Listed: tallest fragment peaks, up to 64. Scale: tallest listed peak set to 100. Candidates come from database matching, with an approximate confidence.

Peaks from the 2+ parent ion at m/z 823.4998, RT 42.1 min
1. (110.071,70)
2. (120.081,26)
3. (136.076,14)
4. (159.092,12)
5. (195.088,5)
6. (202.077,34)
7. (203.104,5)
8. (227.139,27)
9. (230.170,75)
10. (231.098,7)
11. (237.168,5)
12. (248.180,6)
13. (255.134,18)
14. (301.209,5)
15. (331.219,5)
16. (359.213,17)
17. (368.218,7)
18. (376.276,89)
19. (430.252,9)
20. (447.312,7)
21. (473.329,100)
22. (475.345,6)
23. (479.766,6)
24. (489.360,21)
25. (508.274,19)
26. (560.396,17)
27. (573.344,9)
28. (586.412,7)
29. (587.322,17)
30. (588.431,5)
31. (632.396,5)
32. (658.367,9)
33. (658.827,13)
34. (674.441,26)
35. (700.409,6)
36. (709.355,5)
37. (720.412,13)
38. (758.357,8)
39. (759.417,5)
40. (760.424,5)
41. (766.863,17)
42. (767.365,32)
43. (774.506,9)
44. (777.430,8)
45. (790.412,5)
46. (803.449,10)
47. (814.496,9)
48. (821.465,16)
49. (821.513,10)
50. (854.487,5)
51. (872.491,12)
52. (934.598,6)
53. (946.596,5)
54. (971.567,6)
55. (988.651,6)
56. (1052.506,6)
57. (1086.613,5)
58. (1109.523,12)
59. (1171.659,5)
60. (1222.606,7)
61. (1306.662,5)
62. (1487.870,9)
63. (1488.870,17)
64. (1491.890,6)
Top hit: [TMT6plex]-EVEIATWLVK[TMT6plex]
Estimated probability: 99%
Mods: a TMT 6/10/11-plex tag on the N-terminus and a TMT 6/10/11-plex tag on K10
Elemental formula: C72[13C]8H130N14[15N]2O20
Monoisotopic mass: 1644.9856 Da
Precursor error: -0.4 ppm
Bond coverage: 7 of 9
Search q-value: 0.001
Measured neutral mass: 1644.985 Da
Residues whose order the peaks leave open: V2-E3, A5-T6
Fragment ions: [(159.092, "immonium W"), (230.170, "cleaved tag"), (331.219, "a1"), (359.213, "b1"), (376.276, "y1"), (475.345, "y2"), (587.322, "b3"), (588.431, "y3"), (700.409, "b4"), (774.506, "y4"), (814.496, "p-H2O 2+"), (854.487, "b6-H2O"), (872.491, "b6"), (946.596, "y6"), (1171.659, "b8")]

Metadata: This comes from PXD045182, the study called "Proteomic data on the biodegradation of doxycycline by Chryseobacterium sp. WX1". Organism: Chryseobacterium sp. P567. Sample details: strain: WX1; material: cells; time: 24 h; medium: doxycycline degradation medium. Proteins were subjected to digestion with trypsin. MS instrument: Orbitrap Exploris 480 | fragmentation: HCD.